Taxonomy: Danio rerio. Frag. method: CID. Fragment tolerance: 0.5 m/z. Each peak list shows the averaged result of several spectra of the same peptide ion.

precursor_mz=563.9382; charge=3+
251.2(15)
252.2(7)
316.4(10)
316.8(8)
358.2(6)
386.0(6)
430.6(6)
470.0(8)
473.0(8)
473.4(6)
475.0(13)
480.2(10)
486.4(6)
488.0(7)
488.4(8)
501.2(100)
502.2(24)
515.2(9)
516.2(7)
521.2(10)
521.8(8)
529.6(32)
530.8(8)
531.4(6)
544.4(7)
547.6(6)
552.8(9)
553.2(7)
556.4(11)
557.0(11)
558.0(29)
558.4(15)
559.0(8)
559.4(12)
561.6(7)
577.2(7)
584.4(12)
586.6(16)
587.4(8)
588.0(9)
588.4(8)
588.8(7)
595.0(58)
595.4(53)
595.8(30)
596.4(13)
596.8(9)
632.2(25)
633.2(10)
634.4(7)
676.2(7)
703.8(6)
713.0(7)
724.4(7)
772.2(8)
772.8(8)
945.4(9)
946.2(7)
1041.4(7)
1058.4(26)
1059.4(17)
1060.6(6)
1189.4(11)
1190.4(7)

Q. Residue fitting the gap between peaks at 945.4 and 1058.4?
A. The spacing comes out at 113.0. That corresponds to leucine or isoleucine (L/I), residue mass 113.1.

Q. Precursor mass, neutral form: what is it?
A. M = (m/z − 1.00728) × 3 = 1688.793 Da.

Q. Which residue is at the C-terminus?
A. Lysine (K)

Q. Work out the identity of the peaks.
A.
y4 501.2
y4++ 251.2
y5 +M 632.2
y5++ 316.8
y7++ +DL 430.6
y8++ +D 488.4
y10++ +SI 588.4
y13++ +SGQ 724.4
b5 515.2
b7++ +SI 358.2
b9 +DD 945.4
b9++ 473.0
b10 +L 1058.4
b10++ 529.6
b11 +M 1189.4
b11++ 595.0
b14++ +PEQ 772.2
b10-NH3 1041.4
parent-H2O+++ 558.0
y4 M+1 502.2
y5 M+1 633.2
b10 M+1 1059.4
b11 M+1 1190.4

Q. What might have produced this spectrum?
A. LESGQSIDDLMPEQK
Chance of being right: 0.99
Competing matches: none in contention

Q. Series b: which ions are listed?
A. b5, b7, b9, b10, b11 and b14.

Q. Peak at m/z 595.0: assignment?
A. m/z 595.0 is due to b11++, that is, the first 11 residues (LESGQSIDDLM), charge 2+.

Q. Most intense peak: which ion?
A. The peak at m/z 501.2 belongs to y4, i.e. the last 4 residues (PEQK), charge 1+.

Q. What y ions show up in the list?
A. y4, y5, y7, y8, y10 and y13.